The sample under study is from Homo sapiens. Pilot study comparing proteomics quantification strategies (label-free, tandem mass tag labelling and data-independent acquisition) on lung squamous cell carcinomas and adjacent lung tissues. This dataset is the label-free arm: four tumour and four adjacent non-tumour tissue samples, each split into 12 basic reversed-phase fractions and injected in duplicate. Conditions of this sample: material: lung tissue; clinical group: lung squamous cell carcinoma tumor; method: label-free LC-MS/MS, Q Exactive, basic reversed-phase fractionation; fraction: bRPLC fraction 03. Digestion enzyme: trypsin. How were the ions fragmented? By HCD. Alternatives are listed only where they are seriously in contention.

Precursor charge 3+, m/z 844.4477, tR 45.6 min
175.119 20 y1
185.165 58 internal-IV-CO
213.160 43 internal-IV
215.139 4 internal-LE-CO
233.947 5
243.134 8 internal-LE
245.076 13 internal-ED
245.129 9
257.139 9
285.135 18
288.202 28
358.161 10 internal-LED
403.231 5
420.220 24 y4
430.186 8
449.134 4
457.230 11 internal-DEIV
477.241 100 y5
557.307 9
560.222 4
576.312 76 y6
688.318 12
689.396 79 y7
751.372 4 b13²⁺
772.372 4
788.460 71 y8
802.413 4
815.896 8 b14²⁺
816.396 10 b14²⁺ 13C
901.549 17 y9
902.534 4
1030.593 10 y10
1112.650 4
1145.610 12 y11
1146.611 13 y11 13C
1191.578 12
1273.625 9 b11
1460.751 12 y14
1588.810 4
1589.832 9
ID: [Carbamyl]-VLEDSDLKKSDIDEIVLVGGSTR
ID confidence: 35%
Other contenders: VLEDSDLK[Carbamyl]KSDIDEIVLVGGSTR, 35%; VLEDSDLKK[Carbamyl]SDIDEIVLVGGSTR, 30%
The doubt is over which residue is modified.
From protein: Endoplasmic reticulum chaperone BiP (HSPA5, P11021); Location: 345-367